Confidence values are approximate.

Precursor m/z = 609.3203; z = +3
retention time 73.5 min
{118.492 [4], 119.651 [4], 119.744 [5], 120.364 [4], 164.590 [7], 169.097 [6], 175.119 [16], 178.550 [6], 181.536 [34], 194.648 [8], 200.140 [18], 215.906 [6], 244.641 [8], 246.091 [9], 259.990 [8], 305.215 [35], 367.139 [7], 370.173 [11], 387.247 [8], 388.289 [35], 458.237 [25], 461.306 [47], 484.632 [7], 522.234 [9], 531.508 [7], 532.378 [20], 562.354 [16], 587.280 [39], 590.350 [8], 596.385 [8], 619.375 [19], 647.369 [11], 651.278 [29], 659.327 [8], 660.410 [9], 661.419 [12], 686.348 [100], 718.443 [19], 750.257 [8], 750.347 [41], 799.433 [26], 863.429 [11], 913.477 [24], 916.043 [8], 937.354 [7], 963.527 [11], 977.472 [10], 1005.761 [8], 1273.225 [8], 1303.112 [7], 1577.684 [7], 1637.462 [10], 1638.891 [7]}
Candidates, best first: {"VK(+304.21)EGMNIVEAM(+15.99)ER": 0.99}
Modifications: a TMTpro tag on K2 and oxidation on M11; Chemical formula: C70[13C]7H133N19[15N]2O25S2; Theoretical neutral mass: 1824.9398 Da; Intensity explained: 54%; Cleavages seen: 9 of 12; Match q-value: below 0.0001; Order not fixed by the main ion series: V1-K2, A10-E12
Peak assignments: 686.348: y6-CH4SO, 750.347: y6, 587.280: y5-CH4SO, 305.215: whole tag, 651.278: y5, 799.433: y7-CH4SO, 458.237: y4-CH4SO, 913.477: precursor^2, 532.378: b2, 718.443: b4, 619.375: int K(+304.21)EG, 175.119: y1, 661.419: b3, 863.429: y7, 963.527: b6, 977.472: y8, 522.234: y4

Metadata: Derived from Mus musculus. The sample: strain: Ts65Dn x B6C3F1 offspring; material: cerebral cortex synaptic fraction; extract: Triton-insoluble synaptic fraction. For digestion, trypsin was used. MS instrument: Orbitrap Fusion.